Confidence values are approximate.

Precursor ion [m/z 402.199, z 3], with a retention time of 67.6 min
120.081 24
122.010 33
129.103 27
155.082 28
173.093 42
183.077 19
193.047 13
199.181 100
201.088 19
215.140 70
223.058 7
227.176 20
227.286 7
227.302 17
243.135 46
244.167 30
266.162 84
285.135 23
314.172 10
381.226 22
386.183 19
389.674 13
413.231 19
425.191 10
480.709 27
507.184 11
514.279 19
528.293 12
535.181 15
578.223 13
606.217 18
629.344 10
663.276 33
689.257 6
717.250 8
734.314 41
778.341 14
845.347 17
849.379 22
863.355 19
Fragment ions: 244.167 -> y2 +KP | 381.226 -> y3 +H | 528.293 -> y4 +F | 629.344 -> y5 +T | 778.341 -> y6 +C(mmts) | 389.674 -> y6²⁺ | 849.379 -> y7 +A | 425.191 -> y7²⁺ | 227.176 -> b2 +LL | 480.709 -> y8-H2O²⁺ | 199.181 -> a2 | 314.172 -> internal LEA | 386.183 -> internal TFH | 413.231 -> internal FHK | 514.279 -> internal TFHK | 535.181 -> internal C(mmts)TFH | 120.081 -> immonium F
Potential peptides:
1. LLEAC(mmts)TFHKP	confident, 99%
Modified residues: methylthio (MMTS) blocking on C5
Calculated monoisotopic mass: 1203.5780 Da
Share of listed intensity explained: 39%
Protein match: Serotransferrin (TF, Q29443)
Neutral mass: 1203.575 Da

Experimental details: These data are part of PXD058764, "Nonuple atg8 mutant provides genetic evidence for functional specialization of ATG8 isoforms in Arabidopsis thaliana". The sample comes from Arabidopsis thaliana. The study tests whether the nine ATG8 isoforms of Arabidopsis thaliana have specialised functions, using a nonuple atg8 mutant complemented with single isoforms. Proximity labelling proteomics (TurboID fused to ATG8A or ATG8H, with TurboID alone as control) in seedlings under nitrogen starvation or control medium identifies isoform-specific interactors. Proteins were subjected to digestion with trypsin. Instrument used: Orbitrap Exploris 480. Fragmentation used: HCD.